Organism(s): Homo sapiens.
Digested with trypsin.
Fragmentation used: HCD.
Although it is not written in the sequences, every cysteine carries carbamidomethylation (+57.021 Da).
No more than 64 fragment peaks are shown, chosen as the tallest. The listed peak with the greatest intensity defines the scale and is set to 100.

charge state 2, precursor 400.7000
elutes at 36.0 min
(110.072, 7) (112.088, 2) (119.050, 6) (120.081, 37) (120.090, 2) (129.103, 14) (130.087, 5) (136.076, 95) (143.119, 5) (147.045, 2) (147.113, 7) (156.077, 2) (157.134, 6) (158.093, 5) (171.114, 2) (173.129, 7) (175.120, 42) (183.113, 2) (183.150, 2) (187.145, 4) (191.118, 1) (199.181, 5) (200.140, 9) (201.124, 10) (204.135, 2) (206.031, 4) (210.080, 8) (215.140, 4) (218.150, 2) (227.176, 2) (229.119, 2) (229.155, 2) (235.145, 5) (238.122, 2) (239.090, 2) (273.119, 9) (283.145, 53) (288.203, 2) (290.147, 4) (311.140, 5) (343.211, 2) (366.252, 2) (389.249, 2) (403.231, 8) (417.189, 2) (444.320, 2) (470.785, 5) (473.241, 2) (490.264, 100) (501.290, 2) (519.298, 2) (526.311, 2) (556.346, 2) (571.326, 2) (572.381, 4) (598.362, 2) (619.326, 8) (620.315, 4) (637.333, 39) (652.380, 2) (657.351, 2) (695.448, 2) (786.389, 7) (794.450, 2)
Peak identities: {"y1": 175.120, "y2": 290.147, "y3": 403.231, "y4": 490.264, "y5": 637.333, "b2": 311.140, "y1-NH3": 158.093, "y2-NH3": 273.119, "y4-NH3": 473.241, "y5-H2O": 619.326, "a2": 283.145, "internal SI-CO": 173.129, "internal SI-H2O": 183.113, "internal SI": 201.124, "internal ID": 229.119, "R-NH3 immonium": 112.088, "F immonium": 120.081, "Y immonium": 136.076}
Interpretation: YFSIDR
Assignment confidence: 0.99
Other candidates: nothing close
Mods: none
Formula: C37H53N9O11
Calculated monoisotopic mass: 799.3865 Da
Error: -1.3 ppm
Matched intensity: 73%
Cleavages seen: 5 of 5
Species: Homo sapiens
Measured neutral mass: 799.385 Da
Residues whose order the peaks leave open: none